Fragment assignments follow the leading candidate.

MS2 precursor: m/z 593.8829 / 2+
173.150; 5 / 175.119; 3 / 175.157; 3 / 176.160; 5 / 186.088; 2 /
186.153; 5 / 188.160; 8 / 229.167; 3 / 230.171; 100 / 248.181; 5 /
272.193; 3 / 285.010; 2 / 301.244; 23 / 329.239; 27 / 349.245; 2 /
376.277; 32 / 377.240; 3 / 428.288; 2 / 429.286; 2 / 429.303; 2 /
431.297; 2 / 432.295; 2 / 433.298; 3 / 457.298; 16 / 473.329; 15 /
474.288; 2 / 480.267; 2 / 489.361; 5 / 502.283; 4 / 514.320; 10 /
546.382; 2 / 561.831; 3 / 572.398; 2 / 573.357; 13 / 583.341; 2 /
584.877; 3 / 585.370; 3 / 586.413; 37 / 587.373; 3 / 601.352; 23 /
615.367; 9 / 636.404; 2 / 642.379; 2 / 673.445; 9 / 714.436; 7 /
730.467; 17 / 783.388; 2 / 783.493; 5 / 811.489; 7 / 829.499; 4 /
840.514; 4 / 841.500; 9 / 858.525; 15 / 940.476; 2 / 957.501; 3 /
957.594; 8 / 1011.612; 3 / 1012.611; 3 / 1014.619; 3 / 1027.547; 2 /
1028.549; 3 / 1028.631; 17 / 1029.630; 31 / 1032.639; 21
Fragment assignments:
y1: 376.277
y2: 489.361
y3: 586.413
y4: 673.445
y5: 730.467
y6: 858.525
b1: 329.239
b2: 457.298
b3: 514.320
b4: 601.352
b6: 811.489
y6-H2O: 840.514
y6-NH3: 841.500
b4-H2O: 583.341
a1: 301.244
a2: 429.303
a4: 573.357
a6: 783.493
prec-H2O²⁺: 584.877
prec-NH3²⁺: 585.370
internal-QG: 186.088
cleaved tag: 230.171
Likeliest peptide: [+229.1629]-VQGSPLK[+229.1629] (0.99)
Mods: a TMT 6/10/11-plex tag on the N-terminus and a TMT 6/10/11-plex tag on K7
Theoretical neutral mass: 1185.7487 Da
Mass error: +2.1 ppm
Intensity explained: 63%
Backbone bonds with an ion: 6 of 6
Taxon: Mus musculus

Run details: Sample organism: Mus musculus. Proteins were proteolysed with trypsin. The experiment used Orbitrap Fusion Lumos as its mass spectrometer.